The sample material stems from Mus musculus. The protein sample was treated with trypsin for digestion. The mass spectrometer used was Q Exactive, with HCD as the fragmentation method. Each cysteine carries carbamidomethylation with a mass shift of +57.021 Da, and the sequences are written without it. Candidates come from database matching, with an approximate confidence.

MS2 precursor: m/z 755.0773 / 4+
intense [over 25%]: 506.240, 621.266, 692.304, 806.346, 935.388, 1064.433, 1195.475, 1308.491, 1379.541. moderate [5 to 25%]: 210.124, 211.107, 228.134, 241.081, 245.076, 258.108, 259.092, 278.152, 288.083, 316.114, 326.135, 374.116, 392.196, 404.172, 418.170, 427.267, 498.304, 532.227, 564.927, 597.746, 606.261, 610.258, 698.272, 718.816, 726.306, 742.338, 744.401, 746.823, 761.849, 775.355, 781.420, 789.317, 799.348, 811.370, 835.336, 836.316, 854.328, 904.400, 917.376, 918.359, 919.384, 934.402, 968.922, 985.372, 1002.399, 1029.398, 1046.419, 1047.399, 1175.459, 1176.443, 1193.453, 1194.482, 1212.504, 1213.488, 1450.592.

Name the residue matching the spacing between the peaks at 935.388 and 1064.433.
The two peaks differ by 129.045; this matches glutamate (E), residue mass 129.043.

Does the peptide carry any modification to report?
Yes (a diglycine remnant of ubiquitin on K12).

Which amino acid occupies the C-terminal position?
Lysine, K.

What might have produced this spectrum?
QVDGDNSHVEMK(gg)LAADEEENADNNMK - confident

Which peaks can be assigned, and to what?
278.152 [y(2)] | 392.196 [y(3)] | 506.240 [y(4)] | 621.266 [y(5)] | 692.304 [y(6)] | 806.346 [y(7)] | 935.388 [y(8)] | 1064.433 [y(9)] | 1308.491 [y(11)] | 1379.541 [y(12)] | 1450.592 [y(13)] | 968.922 [y(16)²⁺] | 228.134 [b(2)] | 1212.504 [b(11)] | 789.317 [y(7)-NH3] | 917.376 [y(8)-H2O] | 918.359 [y(8)-NH3] | 1046.419 [y(9)-H2O] | 1047.399 [y(9)-NH3] | 1175.459 [y(10)-H2O] | 1176.443 [y(10)-NH3] | 210.124 [b(2)-H2O] | 211.107 [b(2)-NH3] | 326.135 [b(3)-NH3] | 698.272 [b(7)-H2O] | 835.336 [b(8)-H2O] | 836.316 [b(8)-NH3] | 418.170 [b(8)-H2O²⁺] | 934.402 [b(9)-H2O] | 532.227 [b(10)-H2O²⁺] | 1194.482 [b(11)-H2O] | 1195.475 [b(11)-NH3] | 597.746 [b(11)-H2O²⁺] | 718.816 [b(12)-H2O²⁺] | 775.355 [b(13)-H2O²⁺] | 811.370 [b(14)-NH3²⁺] | 904.400 [b(16)-NH3²⁺] | 241.081 [internal-EE-H2O] | 245.076 [internal-DE] | 258.108 [internal-AAD] | 259.092 [internal-EE] | 288.083 [internal-DGD] | 316.114 [internal-ADE] | 427.267 [internal-K(gg)LA] | 498.304 [internal-K(gg)LAA]

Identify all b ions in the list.
b2 and b11.